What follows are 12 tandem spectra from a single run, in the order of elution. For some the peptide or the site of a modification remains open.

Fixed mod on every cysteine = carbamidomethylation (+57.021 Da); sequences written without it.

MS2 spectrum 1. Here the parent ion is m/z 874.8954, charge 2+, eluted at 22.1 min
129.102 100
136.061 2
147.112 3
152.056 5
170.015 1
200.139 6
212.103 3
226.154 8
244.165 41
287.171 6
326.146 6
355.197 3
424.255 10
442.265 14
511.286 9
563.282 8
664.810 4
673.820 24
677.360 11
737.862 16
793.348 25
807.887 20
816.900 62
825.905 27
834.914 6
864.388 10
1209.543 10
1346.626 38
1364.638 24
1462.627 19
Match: SAKPNNSGEAPSS(ph)PTPK
Est. probability: 85%
Alternative assignments: none close
Error: -0.9 ppm | Backbone bonds with an ion: 6 of 16 | Protein: DNA ligase 3 (LIG3, P49916) | Position in protein: 230-246 | Order taken from the database: S1-K3, P4-E9, P11-S13, P14-T15
Fragment matches: 129.102 -> y(1)-H2O; 147.112 -> y(1); 226.154 -> y(2)-H2O; 244.165 -> y(2); 287.171 -> b(3); 326.146 -> int. PNN; 424.255 -> y(4)-H2O; 442.265 -> y(4); 511.286 -> y(5)-H3PO4; 793.348 -> y(7); 825.905 -> precursor-H3PO4++; 864.388 -> y(8); 1209.543 -> b(13)-H3PO4; 1364.638 -> y(14)-H3PO4; 1462.627 -> y(14)

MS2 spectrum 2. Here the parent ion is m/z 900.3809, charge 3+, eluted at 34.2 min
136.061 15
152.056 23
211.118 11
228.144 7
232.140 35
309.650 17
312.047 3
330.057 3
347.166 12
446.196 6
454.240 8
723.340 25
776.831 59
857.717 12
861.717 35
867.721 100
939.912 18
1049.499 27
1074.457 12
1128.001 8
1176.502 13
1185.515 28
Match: ARPEPGDGLSS(ph)PAGGSYETGDRDDGR
Est. probability: 85%
Alternative assignments: none close
Error: -1.8 ppm | Backbone bonds with an ion: 8 of 25 | Protein: Myocyte-specific enhancer factor 2D (MEF2D, Q14814) | Position in protein: 462-487 | Order taken from the database: A1-R2, P3-E4, P5-D7, G8-S11, P12-E18, T19-D21, R22-D23, G25-R26
Fragment matches: 211.118 -> b(2)-NH3; 228.144 -> b(2); 232.140 -> y(2); 309.650 -> y(5)++; 347.166 -> y(3); 446.196 -> y(8)++; 454.240 -> b(4); 723.340 -> b(7); 776.831 -> y(15)++; 867.721 -> precursor-H3PO4+++; 939.912 -> y(19)-H3PO4++; 1049.499 -> b(11)-H3PO4; 1074.457 -> y(22)-H3PO4++; 1128.001 -> b(23)-H3PO4++; 1185.515 -> b(24)-H3PO4++

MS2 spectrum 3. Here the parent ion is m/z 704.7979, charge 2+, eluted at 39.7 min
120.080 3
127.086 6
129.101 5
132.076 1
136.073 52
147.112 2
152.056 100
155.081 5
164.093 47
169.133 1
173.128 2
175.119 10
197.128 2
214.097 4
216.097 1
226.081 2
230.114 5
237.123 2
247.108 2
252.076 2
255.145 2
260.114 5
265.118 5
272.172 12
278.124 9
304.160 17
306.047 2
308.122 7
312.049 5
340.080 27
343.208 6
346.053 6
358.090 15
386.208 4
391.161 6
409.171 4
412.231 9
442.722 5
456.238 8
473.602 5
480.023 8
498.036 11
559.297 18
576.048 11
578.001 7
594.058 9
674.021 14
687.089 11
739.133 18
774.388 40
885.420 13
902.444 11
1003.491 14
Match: SGYTQSQFS(ph)APR
Est. probability: 98%
Alternative assignments: none close
Error: -0.5 ppm | Backbone bonds with an ion: 5 of 11 | Protein: Caprin-1 (CAPRIN1, Q14444) | Position in protein: 649-660 | Order taken from the database: S1-Y3, Q5-S9
Fragment matches: 120.080 -> F immonium; 136.073 -> Y immonium; 175.119 -> y(1); 255.145 -> y(2)-NH3; 272.172 -> y(2); 308.122 -> b(3); 343.208 -> y(3); 391.161 -> b(4)-H2O; 409.171 -> b(4); 412.231 -> y(4)-H3PO4; 559.297 -> y(5)-H3PO4; 774.388 -> y(7)-H3PO4; 902.444 -> y(8)-H3PO4; 1003.491 -> y(9)-H3PO4

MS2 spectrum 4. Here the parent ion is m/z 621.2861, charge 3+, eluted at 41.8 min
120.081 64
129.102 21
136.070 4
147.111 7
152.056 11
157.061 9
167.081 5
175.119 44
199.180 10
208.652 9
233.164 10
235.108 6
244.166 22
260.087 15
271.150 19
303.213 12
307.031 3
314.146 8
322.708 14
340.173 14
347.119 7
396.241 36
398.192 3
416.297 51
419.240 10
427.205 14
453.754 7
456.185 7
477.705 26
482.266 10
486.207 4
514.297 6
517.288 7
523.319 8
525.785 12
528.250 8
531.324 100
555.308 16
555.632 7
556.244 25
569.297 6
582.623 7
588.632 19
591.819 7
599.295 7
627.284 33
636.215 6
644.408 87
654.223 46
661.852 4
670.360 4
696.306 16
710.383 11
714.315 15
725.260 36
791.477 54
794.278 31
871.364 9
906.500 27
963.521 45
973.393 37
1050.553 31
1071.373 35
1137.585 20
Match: LWNT(ph)ESSGVHGSTLHR selected as M+1
Est. probability: 70%
Alternative assignments: none close
Fragment matches: 175.119 -> y(1); 453.754 -> y(8)++; 482.266 -> y(9)++; 525.785 -> y(10)++; 569.297 -> y(11)++; 794.278 -> b(6)-NH3; 906.500 -> y(8); 963.521 -> y(9); 1050.553 -> y(10); 1137.585 -> y(11)

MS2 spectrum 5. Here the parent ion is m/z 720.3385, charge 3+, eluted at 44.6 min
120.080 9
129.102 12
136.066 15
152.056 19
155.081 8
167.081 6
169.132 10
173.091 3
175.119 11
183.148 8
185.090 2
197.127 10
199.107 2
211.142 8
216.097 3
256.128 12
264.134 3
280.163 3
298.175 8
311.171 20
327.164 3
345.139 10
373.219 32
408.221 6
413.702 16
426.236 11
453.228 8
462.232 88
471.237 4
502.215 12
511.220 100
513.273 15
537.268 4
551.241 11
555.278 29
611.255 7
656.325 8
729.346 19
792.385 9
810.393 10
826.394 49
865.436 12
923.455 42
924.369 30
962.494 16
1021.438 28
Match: ATTPLSQEPVNPPSEAS(ph)PTR
Est. probability: 90%
Alternative assignments: none close
Error: -0.3 ppm | Backbone bonds with an ion: 6 of 19 | Protein: Serine/arginine repetitive matrix protein 2 (SRRM2, Q9UQ35) | Position in protein: 382-401 | Order taken from the database: A1-T2, T3-N11, P13-E15, A16-S17, P18-T19
Fragment matches: 155.081 -> b(2)-H2O; 167.081 -> int. PS-H2O; 169.132 -> int. PV-CO; 173.091 -> b(2); 175.119 -> y(1); 183.148 -> int. PL-CO; 185.090 -> int. PS; 197.127 -> int. PV; 199.107 -> int. TP; 211.142 -> int. PL; 216.097 -> int. SQ; 256.128 -> b(3)-H2O; 280.163 -> int. PLS-H2O; 298.175 -> int. PLS; 311.171 -> int. PVN; 345.139 -> int. SQE; 373.219 -> y(3); 408.221 -> int. PVNP; 413.702 -> y(8)-H3PO4++; 426.236 -> int. PLSQ; 462.232 -> y(9)-H3PO4++; 502.215 -> y(9)-H2O++; 511.220 -> y(9)++; 513.273 -> y(5)-H3PO4; 555.278 -> int. PLSQE; 611.255 -> y(5); 729.346 -> y(7)-H3PO4; 810.393 -> b(8)-H2O; 826.394 -> y(8)-H3PO4; 923.455 -> y(9)-H3PO4; 924.369 -> y(8); 1021.438 -> y(9)

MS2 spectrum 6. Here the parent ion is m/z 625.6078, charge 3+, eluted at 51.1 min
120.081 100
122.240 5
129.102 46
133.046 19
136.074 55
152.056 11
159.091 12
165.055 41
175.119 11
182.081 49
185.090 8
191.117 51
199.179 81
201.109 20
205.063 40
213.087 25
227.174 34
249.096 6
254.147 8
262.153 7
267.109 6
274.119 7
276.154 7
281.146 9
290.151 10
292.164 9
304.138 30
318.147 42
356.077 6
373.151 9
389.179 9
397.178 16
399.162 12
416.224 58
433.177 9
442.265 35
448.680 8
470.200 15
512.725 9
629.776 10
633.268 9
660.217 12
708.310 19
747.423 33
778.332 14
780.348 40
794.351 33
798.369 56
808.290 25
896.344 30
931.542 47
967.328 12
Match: AFPDWAYKPESS(ph)PGSR
Est. probability: 55%
Alternative assignments: AFPDWAYKPES(ph)SPGSR (prob. 20%)
The peaks do not settle the modification site.
Fragment matches, assuming the first: 120.081 -> F immonium; 136.074 -> Y immonium; 159.091 -> W immonium; 175.119 -> y(1); 191.117 -> a(2); 262.153 -> y(2); 373.151 -> int. DWA; 399.162 -> int. PDW; 416.224 -> y(4); 448.680 -> y(8)++; 470.200 -> int. PDWA; 512.725 -> y(9)++; 629.776 -> y(11)++; 633.268 -> int. PDWAY; 798.369 -> y(8)-H3PO4; 896.344 -> y(8)

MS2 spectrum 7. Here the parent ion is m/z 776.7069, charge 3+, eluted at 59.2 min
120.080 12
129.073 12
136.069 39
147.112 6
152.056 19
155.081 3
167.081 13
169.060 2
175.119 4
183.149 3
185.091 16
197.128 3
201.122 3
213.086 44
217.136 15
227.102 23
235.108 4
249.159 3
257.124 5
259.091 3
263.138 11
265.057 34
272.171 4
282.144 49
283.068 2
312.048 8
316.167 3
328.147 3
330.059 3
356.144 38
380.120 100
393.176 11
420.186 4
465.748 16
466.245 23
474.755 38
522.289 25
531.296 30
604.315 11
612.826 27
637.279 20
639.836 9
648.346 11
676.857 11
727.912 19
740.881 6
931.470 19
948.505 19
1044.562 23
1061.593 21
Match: QFLHHTLALYAGQLPEEPS(ph)P
Est. probability: 90%
Alternative assignments: none close
Error: +0.1 ppm | Backbone bonds with an ion: 8 of 19 | Protein: Tyrosine-protein phosphatase non-receptor type 7 (PTPN7, P35236) | Position in protein: 341-360 | Order taken from the database: Q1-A8, L14-E17, S19-P20
Fragment matches: 120.080 -> F immonium; 185.091 -> y(2)-H3PO4; 227.102 -> int. PE; 235.108 -> int. YA; 257.124 -> int. AGQ; 259.091 -> int. EE; 265.057 -> y(2)-H2O; 282.144 -> y(3)-H3PO4; 283.068 -> y(2); 356.144 -> int. PEE; 380.120 -> y(3); 420.186 -> int. YAGQ; 465.748 -> b(8)-H2O++; 466.245 -> b(8)-NH3++; 474.755 -> b(8)++; 522.289 -> b(9)-H2O++; 531.296 -> b(9)++; 604.315 -> b(10)-NH3++; 612.826 -> b(10)++; 637.279 -> y(6)-H3PO4; 639.836 -> b(11)-NH3++; 648.346 -> b(11)++; 676.857 -> b(12)++; 740.881 -> b(13)++; 931.470 -> b(8)-NH3; 948.505 -> b(8); 1044.562 -> b(9)-NH3; 1061.593 -> b(9)

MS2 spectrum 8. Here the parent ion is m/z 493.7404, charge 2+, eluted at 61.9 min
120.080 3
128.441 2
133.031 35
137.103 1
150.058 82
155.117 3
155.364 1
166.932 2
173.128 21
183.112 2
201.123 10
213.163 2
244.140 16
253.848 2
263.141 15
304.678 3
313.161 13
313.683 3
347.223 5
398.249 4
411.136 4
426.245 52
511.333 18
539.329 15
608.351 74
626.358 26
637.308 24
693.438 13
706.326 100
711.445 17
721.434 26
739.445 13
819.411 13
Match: RSS(ph)LLSLM
Est. probability: 80%
Alternative assignments: RS(ph)SLLSLM (prob. 15%)
The peaks do not settle the modification site.
Protein: Rab11 family-interacting protein 1 (RAB11FIP1, Q6WKZ4) | Position in protein: 433-440
Fragment matches, assuming the first: 150.058 -> y(1); 173.128 -> int. LS-CO; 183.112 -> int. LS-H2O; 201.123 -> int. LS; 244.140 -> b(2); 263.141 -> y(2); 313.161 -> b(3)-H3PO4; 313.683 -> b(6)-H3PO4++; 411.136 -> b(3); 426.245 -> b(4)-H3PO4; 539.329 -> b(5)-H3PO4; 626.358 -> b(6)-H3PO4; 637.308 -> b(5); 706.326 -> b(6)-H2O; 739.445 -> b(7)-H3PO4; 819.411 -> b(7)-H2O

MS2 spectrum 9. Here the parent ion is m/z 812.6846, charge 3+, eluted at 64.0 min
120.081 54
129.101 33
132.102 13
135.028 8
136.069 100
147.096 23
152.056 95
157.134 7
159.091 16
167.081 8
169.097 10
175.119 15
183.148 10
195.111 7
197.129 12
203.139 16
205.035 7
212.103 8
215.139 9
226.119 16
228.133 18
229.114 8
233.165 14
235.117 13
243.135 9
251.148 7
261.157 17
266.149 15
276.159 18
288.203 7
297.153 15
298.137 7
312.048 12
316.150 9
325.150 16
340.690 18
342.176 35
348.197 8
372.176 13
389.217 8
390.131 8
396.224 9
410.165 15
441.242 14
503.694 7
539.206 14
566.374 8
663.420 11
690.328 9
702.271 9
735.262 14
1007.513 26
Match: VQGGVPAGSDEY(ph)EDECPHLIAL
Est. probability: 50%
Alternative assignments: VQGGVPAGS(ph)DEYEDECPHLIAL (prob. 40%)
The peaks do not settle the modification site.
Protein: Serine/threonine-protein kinase RIO2 (RIOK2, Q9BVS4) | Position in protein: 434-455
Fragment matches, assuming the first: 132.102 -> y(1); 203.139 -> y(2); 228.133 -> b(2); 325.150 -> b(4)-NH3; 342.176 -> b(4); 441.242 -> b(5); 566.374 -> y(5); 663.420 -> y(6)

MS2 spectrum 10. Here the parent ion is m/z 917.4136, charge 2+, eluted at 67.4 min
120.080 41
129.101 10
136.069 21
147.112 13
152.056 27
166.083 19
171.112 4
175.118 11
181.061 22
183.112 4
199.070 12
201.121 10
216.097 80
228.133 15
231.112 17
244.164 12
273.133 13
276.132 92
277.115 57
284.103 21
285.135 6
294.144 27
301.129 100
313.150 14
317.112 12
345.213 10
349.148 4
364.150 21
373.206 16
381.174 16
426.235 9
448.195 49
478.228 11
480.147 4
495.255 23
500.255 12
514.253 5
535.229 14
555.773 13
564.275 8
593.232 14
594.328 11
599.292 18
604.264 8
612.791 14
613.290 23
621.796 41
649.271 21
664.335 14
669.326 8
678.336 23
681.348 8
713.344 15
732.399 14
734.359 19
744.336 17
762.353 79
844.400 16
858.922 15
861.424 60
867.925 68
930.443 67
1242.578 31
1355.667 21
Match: YHFSNLVS(ph)PTNLSQF
Est. probability: 98%
Alternative assignments: none close
Error: -0.4 ppm | Backbone bonds with an ion: 9 of 14 | Protein: Neuron navigator 3 (NAV3, Q8IVL0) | Position in protein: 1475-1489 | Order taken from the database: Y1-H2, S8-L12
Fragment matches: 120.080 -> F immonium; 166.083 -> y(1); 183.112 -> int. LS-H2O; 201.121 -> int. LS; 216.097 -> int. TN; 228.133 -> int. NL; 273.133 -> a(2); 276.132 -> y(2)-H2O; 277.115 -> y(2)-NH3; 285.135 -> int. HF; 294.144 -> y(2); 301.129 -> b(2); 313.150 -> int. PTN; 349.148 -> int. FSN; 364.150 -> y(3)-NH3; 381.174 -> y(3); 426.235 -> int. PTNL; 448.195 -> b(3); 480.147 -> int. S(ph)PTN; 514.253 -> b(9)-H3PO4++; 535.229 -> b(4); 621.796 -> b(11)-H3PO4++; 649.271 -> b(5); 678.336 -> b(12)-H3PO4++; 734.359 -> a(6); 744.336 -> b(6)-H2O; 762.353 -> b(6); 844.400 -> b(7)-NH3; 861.424 -> b(7); 930.443 -> b(8)-H3PO4; 1242.578 -> b(11)-H3PO4; 1355.667 -> b(12)-H3PO4

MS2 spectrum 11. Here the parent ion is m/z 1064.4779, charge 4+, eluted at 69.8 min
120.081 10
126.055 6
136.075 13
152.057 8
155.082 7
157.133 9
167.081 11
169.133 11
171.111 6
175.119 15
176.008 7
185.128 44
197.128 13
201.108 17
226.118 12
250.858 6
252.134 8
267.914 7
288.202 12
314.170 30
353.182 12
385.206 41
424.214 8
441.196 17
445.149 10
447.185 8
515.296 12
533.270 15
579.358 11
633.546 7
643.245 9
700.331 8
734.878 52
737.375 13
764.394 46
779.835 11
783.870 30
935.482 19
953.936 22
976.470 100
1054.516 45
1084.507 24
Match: LAEAPSPAPTPS(ph)PT(ph)PVEDLGPQTSTSPGRLS(ph)PDFAEELR
Est. probability: 40%
Alternative assignments: LAEAPSPAPTPS(ph)PTPVEDLGPQTSTS(ph)PGRLS(ph)PDFAEELR (prob. 10%); LAEAPSPAPT(ph)PS(ph)PTPVEDLGPQTSTSPGRLS(ph)PDFAEELR (prob. 5%)
The peaks do not settle the modification site.
Fragment matches, assuming the first: 120.081 -> F immonium; 155.082 -> int. GP; 157.133 -> a(2); 169.133 -> int. PV-CO; 171.111 -> int. LG; 175.119 -> y(1); 185.128 -> b(2); 197.128 -> int. PV; 226.118 -> int. PQ; 288.202 -> y(2); 314.170 -> b(3); 353.182 -> int. APSP; 385.206 -> b(4); 441.196 -> int. PVED; 734.878 -> y(13)-H3PO4++; 737.375 -> b(8); 764.394 -> y(6); 783.870 -> y(13)++; 935.482 -> b(10); 976.470 -> y(8); 1084.507 -> y(19)++

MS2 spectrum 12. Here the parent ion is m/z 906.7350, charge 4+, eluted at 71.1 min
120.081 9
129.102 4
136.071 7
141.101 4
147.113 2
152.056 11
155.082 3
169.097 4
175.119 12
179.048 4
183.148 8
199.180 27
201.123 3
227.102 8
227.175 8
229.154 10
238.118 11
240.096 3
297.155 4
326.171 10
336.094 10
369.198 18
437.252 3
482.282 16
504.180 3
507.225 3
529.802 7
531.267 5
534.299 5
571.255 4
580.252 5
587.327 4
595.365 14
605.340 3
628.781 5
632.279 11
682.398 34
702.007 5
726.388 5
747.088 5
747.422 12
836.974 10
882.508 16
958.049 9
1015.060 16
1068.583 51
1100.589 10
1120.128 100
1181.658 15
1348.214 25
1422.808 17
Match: LLPAS(ph)PAKAPETEPIDVAAHLQLLGESLSLIGHR
Est. probability: 90%
Alternative assignments: none close
Error: -0.4 ppm | Backbone bonds with an ion: 14 of 33 | Protein: HMG domain-containing protein 4 (HMGXB4, Q9UGU5) | Position in protein: 508-541 | Order taken from the database: P3-A9, P10-E13, P14-I15, D16-A19, H20-L21, Q22-L23, G25-E26, S27-L28, G32-H33
Fragment matches: 141.101 -> int. PA-CO; 169.097 -> int. PA; 175.119 -> y(1); 199.180 -> a(2); 201.123 -> int. SL; 227.102 -> int. PE; 227.175 -> b(2); 326.171 -> int. PID; 336.094 -> int. PAS(ph); 369.198 -> y(3); 482.282 -> y(4); 595.365 -> y(5); 632.279 -> int. PAS(ph)PAK; 682.398 -> y(6); 747.088 -> y(21)+++; 836.974 -> y(15)++; 882.508 -> y(8); 1015.060 -> y(19)++; 1068.583 -> y(10); 1120.128 -> y(21)++; 1181.658 -> y(11); 1348.214 -> y(25)++; 1422.808 -> y(13)

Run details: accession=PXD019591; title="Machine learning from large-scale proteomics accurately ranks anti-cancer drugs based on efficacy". The sample is from Homo sapiens. Experimental condition: material: cancer cell line. The proteins underwent trypsin digestion. Acquisition instrument: Q Exactive Plus.